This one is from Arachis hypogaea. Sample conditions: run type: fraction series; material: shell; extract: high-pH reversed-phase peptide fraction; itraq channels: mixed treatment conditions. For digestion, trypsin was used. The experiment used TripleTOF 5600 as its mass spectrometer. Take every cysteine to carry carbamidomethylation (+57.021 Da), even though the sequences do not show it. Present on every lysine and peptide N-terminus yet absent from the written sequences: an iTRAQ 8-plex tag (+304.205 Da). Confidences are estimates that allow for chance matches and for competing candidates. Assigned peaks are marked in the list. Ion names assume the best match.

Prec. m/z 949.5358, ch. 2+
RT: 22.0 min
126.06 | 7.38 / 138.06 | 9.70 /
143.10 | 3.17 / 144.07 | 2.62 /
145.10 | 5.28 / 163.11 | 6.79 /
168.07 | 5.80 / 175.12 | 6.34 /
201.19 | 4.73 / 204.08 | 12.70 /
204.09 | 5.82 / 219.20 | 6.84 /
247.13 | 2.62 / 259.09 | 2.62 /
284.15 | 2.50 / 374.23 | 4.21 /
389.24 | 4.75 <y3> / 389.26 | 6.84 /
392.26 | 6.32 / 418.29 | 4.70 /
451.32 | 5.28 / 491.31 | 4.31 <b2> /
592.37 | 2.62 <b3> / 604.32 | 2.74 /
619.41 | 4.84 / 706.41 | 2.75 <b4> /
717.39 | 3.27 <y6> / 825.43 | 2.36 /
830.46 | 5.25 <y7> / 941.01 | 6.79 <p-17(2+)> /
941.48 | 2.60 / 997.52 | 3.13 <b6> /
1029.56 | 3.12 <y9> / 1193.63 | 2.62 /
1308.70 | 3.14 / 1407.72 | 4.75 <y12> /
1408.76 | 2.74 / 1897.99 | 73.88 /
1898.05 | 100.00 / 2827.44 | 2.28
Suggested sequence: SVTNYQAINVDTLR - strong
Modifications: only the fixed ones
Calculated monoisotopic mass: 1897.0212 Da
Error: +18.9 ppm
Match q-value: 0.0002
Protein match: Plastid lipid-associated protein/fibrillin conserved domain-containing protein (Ahy_B10g101384, A0A444WZE0)
Neutral mass: 1897.057 Da